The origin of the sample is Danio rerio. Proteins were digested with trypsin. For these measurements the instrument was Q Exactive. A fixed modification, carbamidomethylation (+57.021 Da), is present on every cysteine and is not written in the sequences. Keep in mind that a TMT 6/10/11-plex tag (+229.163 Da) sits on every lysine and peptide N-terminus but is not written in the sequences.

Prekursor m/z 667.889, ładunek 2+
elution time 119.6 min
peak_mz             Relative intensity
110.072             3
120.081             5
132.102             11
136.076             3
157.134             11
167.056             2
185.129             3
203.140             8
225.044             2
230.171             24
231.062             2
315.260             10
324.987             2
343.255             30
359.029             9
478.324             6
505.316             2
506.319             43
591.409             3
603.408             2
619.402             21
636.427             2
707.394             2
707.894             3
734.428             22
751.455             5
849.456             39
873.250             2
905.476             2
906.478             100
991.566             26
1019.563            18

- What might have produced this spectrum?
  IYIDDGLLAL
Match probability: 0.99

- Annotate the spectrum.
  906.478: b6
506.319: b2
849.456: b5
343.255: b1
991.566: a7
230.171: tag ion
734.428: b4
619.402: b3
1019.563: b7
132.102: y1
315.260: a1
203.140: y2
478.324: a2
185.129: y2-H2O
591.409: a3
136.076: Y immonium
231.062: int(DD)

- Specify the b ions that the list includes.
  b1, b2, b3, b4, b5, b6 and b7.

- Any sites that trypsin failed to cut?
  There are none.

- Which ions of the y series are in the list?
  y1 and y2.